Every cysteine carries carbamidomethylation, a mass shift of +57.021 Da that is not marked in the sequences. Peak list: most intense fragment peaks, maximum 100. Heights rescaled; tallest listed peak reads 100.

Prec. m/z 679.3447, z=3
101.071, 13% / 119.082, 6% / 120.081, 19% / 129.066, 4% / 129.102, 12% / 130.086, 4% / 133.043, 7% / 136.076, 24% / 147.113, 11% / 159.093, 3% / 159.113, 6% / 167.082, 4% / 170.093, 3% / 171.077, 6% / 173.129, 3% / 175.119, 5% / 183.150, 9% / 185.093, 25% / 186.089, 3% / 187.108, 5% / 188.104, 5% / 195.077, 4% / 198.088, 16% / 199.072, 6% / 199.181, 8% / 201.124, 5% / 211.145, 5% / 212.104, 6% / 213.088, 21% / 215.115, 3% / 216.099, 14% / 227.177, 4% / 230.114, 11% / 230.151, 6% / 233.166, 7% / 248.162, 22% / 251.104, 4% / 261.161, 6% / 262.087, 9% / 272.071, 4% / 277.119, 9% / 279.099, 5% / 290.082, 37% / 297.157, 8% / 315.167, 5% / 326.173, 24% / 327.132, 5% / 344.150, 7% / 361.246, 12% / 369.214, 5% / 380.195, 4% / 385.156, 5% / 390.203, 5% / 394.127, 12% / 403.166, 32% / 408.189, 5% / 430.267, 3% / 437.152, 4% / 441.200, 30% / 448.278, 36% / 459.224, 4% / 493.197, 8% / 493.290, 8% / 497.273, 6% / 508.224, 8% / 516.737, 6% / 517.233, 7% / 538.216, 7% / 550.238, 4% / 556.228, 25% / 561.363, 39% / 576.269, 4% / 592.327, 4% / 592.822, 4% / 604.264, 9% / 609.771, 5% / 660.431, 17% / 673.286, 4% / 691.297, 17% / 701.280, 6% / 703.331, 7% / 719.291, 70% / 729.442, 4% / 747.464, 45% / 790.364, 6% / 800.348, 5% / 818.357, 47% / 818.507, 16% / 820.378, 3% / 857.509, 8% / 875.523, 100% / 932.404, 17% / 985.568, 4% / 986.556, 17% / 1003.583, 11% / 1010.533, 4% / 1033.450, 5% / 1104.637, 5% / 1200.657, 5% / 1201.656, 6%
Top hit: DPLDDYVNTQGASVLSLTK (0.98)
Modifications: none | Precursor error: +0.6 ppm | Bond coverage: 17 of 18 | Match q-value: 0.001 | Source protein: Plasminogen (PLG, A0A6J2DWR4) | Residues: 20-38 | Stretches of unproven order: D1-P2
Explained peaks: y1 = 147.113; y2 = 248.162; y3 = 361.246; y4 = 448.278; y5 = 561.363; y6 = 660.431; y7 = 747.464; y8 = 818.507; y9 = 875.523; y10 = 1003.583; y11 = 1104.637; b2 = 213.088; b3 = 326.173; b4 = 441.200; b5 = 556.228; b6 = 719.291; b7 = 818.357; b8 = 932.404; b9 = 1033.450; y1-H2O = 129.102; y1-NH3 = 130.086; y2-H2O = 230.151; y4-H2O = 430.267; y9-H2O = 857.509; y10-H2O = 985.568; y10-NH3 = 986.556; y10-H2O++ = 493.290; y12-H2O = 1200.657; y12-NH3 = 1201.656; b2-H2O = 195.077; b5-H2O = 538.216; b6-H2O = 701.280; b7-H2O = 800.348; a2 = 185.093; a6 = 691.297; a7 = 790.364; int. GA = 129.066; int. SV-CO = 159.113; int. LS-CO = 173.129; int. PL-CO = 183.150; int. QG = 186.089; int. SV = 187.108; int. NT-CO = 188.104; int. NT-H2O = 198.088; int. LS = 201.124; int. PL = 211.145; int. TQ-H2O = 212.104; int. NT = 216.099; int. TQ = 230.114; int. DY-CO = 251.104; int. DY = 279.099; int. VNT-H2O = 297.157; int. VNT = 315.167; int. LDD = 344.150; int. DDY = 394.127; int. DDYV = 493.197; int. PLDDY = 604.264; int. PLDDYV = 703.331; imm Q = 101.071; imm Y = 136.076

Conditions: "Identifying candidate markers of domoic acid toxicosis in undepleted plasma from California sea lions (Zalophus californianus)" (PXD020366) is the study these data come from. The sample derives from Zalophus californianus. Sample conditions: material: plasma, undepleted. enzyme=trypsin. Mass spectrometer used: Orbitrap Fusion Lumos.